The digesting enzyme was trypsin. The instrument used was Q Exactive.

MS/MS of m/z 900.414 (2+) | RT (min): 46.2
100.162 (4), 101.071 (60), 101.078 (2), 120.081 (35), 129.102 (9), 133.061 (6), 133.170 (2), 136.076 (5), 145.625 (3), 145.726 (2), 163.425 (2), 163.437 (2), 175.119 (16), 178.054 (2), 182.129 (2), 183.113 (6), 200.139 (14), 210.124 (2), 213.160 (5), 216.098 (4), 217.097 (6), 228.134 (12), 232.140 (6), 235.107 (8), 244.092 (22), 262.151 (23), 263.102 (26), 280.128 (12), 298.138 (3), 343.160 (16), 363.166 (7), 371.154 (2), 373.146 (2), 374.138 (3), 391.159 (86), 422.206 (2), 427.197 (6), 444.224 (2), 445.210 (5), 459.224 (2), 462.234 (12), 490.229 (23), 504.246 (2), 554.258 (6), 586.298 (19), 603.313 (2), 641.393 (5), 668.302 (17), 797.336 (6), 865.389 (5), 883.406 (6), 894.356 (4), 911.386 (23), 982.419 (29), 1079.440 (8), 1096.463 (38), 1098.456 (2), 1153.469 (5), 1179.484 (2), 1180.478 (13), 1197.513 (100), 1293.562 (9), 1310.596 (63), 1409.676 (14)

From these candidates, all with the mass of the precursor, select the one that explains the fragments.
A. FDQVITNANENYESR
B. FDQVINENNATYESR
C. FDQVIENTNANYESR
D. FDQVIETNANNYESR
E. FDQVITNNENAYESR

FDQVITNANENYESR, option A. Ion matches (b and y): 15 for A, 10 for B, 12 for C, 12 for D and 12 for E.

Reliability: 99%
Fragment assignments: 175.119: y1, 262.151: y2, 554.258: y4, 668.302: y5, 797.336: y6, 911.386: y7, 982.419: y8, 1096.463: y9, 1197.513: y10, 1310.596: y11, 1409.676: y12, 263.102: b2, 391.159: b3, 490.229: b4, 603.313: b5, 894.356: y7-NH3, 1079.440: y9-NH3, 1180.478: y10-NH3, 1293.562: y11-NH3, 373.146: b3-H2O, 374.138: b3-NH3, 235.107: a2, 363.166: a3, 462.234: a4, 200.139: int. QV-CO, 213.160: int. VI, 216.098: int. TN, 228.134: int. QV, 244.092: int. DQ, 343.160: int. DQV, 101.071: imm Q, 120.081: imm F, 136.076: imm Y